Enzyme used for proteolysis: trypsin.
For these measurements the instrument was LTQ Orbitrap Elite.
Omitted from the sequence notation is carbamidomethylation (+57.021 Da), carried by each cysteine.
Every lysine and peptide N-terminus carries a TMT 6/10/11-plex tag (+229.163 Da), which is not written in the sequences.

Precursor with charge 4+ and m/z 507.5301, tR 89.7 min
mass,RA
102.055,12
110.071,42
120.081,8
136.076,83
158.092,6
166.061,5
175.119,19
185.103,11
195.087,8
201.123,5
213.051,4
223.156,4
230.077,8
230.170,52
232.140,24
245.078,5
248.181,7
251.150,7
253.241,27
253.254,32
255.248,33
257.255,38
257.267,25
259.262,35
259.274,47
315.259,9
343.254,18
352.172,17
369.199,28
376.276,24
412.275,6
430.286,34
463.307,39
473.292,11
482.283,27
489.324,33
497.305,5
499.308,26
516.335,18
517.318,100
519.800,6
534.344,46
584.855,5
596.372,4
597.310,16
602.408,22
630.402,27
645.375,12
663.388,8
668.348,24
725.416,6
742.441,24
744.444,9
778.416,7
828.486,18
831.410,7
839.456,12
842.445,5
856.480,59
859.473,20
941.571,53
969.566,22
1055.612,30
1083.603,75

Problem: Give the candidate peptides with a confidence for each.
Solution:
- QRVENLNLYADIHGR, 99%

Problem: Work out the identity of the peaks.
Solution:
m/z 102.055: imm. E
m/z 110.071: imm. H
m/z 136.076: imm. Y
m/z 158.092: y1-NH3
m/z 175.119: y1
m/z 185.103: y3²⁺
m/z 230.170: tag ion
m/z 232.140: y2
m/z 352.172: y3-NH3
m/z 369.199: y3
m/z 482.283: y4
m/z 497.305: b2-NH3
m/z 596.372: b3-NH3
m/z 597.310: y5
m/z 668.348: y6
m/z 725.416: b4-NH3
m/z 742.441: b4
m/z 828.486: a5
m/z 831.410: y7
m/z 839.456: b5-NH3
m/z 856.480: b5
m/z 941.571: a6
m/z 969.566: b6
m/z 1055.612: a7
m/z 1083.603: b7

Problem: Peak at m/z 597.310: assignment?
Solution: m/z 597.310 is labelled y5, which refers to the last 5 residues (DIHGR), charge 1+.

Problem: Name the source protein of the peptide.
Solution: Translocon-associated protein subunit delta (MGAL_10B033427, A0A8B6GCA5), residues 58 to 72.